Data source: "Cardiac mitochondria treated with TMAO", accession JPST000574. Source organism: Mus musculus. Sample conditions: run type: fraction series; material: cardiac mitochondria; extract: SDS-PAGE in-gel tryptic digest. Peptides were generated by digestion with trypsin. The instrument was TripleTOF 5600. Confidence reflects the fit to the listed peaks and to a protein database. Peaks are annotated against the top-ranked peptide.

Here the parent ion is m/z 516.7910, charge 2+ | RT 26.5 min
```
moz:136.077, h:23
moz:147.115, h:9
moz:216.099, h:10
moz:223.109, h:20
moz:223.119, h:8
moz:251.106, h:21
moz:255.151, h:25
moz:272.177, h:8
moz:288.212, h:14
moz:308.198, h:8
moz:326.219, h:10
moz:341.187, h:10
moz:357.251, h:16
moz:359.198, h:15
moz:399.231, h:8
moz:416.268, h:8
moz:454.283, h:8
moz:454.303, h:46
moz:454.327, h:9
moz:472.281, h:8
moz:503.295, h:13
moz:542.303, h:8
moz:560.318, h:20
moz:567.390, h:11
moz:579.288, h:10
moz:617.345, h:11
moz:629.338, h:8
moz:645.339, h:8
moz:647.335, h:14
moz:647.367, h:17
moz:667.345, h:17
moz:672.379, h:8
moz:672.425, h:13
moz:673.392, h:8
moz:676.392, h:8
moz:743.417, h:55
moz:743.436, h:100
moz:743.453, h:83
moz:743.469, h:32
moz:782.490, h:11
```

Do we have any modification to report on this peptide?
Negative.

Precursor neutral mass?
Subtract 1.00728 from the m/z and multiply the result by 2: 1031.567 Da.

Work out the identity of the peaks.
136.077,immonium Y
147.115,y(1)
223.109,a(2)
251.106,b(2)
308.198,int. LPP
357.251,y(3)
454.303,y(4)
567.390,y(5)
579.288,b(5)
782.490,y(7)

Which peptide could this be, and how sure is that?
YSSQLPPLK (confidence 99%)

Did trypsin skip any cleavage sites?
Missed sites: 0.

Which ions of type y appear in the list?
y1, y3, y4, y5 and y7.

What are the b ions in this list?
b2 and b5.

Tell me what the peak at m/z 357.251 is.
m/z 357.251 represents y(3), namely the last 3 residues (PLK), charge 1+.